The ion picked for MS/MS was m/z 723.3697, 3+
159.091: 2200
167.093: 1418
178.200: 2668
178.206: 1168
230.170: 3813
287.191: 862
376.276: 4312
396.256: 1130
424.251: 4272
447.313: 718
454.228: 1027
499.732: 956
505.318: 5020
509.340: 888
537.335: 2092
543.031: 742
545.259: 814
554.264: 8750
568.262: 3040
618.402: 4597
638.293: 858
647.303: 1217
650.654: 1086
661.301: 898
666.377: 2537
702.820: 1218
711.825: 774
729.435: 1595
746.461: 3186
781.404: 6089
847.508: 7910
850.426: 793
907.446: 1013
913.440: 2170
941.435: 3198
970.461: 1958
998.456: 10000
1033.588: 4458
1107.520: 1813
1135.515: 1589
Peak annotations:
376.276	y(1) +K(+229.16)
505.318	y(2) +E
618.402	y(3) +I
746.461	y(4) +Q
847.508	y(5) +T
1033.588	y(6) +W
287.191	b(1) +(+229.16)-G
424.251	b(2) +H
537.335	b(3) +I
666.377	b(4) +E
781.404	b(5) +D
941.435	b(6) +C(+57.02)
998.456	b(7) +G
499.732	b(7) 2+
1135.515	b(8) +H
568.262	b(8) 2+
661.301	b(9) 2+ +W
711.825	b(10) 2+ +T
729.435	y(4)-NH3
702.820	b(10)-H2O 2+
396.256	a(2)
509.340	a(3)
913.440	a(6)
970.461	a(7)
1107.520	a(8)
159.091	Imm-W
230.170	tag ion
Peptide: (+229.16)-GHIEDC(+57.02)GHWTQIEK(+229.16), 0.99
Mods: a TMT 6/10/11-plex tag on the N-terminus, carbamidomethylation on C6 and a TMT 6/10/11-plex tag on K14; Elemental formula: C89[13C]8H148N24[15N]2O28S; Calculated monoisotopic mass: 2167.0886 Da; Precursor error: -0.6 ppm; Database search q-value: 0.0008; Precursor neutral mass: 2167.087 Da

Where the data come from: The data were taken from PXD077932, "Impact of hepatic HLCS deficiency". The analysed material came from Mus musculus. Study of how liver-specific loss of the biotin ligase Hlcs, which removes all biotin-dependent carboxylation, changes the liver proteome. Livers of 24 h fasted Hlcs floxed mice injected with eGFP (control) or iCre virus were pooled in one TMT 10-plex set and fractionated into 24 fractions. The sample: run type: fraction series; material: liver; genotype: Hlcs floxed; time: 24 h fasted; tmt mix: eGFP-injected control and iCre-injected Hlcs liver knockout; fraction: 14. The protein sample was treated with trypsin for digestion. Instrument = Orbitrap Fusion Lumos; fragmentation = HCD.